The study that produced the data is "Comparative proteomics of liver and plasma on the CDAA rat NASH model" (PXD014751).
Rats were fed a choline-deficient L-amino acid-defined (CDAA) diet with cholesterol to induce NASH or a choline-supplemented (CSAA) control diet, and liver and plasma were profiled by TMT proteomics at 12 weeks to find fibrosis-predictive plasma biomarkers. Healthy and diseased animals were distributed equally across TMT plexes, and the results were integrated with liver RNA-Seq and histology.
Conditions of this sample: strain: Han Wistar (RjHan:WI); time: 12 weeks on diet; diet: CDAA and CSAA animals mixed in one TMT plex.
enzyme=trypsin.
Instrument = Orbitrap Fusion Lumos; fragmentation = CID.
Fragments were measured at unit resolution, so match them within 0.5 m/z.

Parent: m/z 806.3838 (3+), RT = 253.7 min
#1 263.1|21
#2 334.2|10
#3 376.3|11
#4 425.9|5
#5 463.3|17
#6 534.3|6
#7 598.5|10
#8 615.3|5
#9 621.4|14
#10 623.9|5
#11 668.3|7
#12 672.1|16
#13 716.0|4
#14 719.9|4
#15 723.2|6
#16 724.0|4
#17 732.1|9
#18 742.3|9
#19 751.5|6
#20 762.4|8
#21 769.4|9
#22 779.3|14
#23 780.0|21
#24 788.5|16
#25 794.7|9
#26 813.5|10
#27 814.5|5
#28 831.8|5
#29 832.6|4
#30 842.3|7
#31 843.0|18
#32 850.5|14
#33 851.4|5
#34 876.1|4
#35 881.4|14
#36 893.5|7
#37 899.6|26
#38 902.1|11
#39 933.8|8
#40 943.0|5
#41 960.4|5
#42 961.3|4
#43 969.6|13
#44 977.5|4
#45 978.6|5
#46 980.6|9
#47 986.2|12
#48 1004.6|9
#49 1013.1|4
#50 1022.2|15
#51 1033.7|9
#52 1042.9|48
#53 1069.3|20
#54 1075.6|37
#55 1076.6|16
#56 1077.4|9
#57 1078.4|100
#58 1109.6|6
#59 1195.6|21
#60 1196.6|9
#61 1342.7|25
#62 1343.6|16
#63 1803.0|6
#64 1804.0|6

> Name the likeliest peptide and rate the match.
[+229.1629]-ETQYVDDDFPTDFPAIAPF, very strong

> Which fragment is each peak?
b17++ (1078.4), b16++ (1042.9), y10 (1075.6), b9 (1342.7), y2 (263.1), b8 (1195.6), b17-H2O++ (1069.3), b9 13C (1343.6), y10 13C (1076.6), b9++ (672.1), b5 (850.5), b15++ (986.2), b4++ (376.3), b13++ (902.1), y3 (334.2), b8++ (598.5), b16-H2O++ (1033.7), b8 13C (1196.6), b4 (751.5), b13 (1803.0), b13 13C (1804.0), y6 (615.3), y9-H2O (960.4), b5 13C (851.4), y9 (978.6), b5++ (425.9)

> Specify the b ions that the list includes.
b4, b5, b8, b9, b13, b15, b16 and b17.

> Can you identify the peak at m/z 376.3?
The peak at m/z 376.3 comes from b4++, that is, the first 4 residues (ETQY), charge 2+.

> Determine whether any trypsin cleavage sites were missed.
There are none.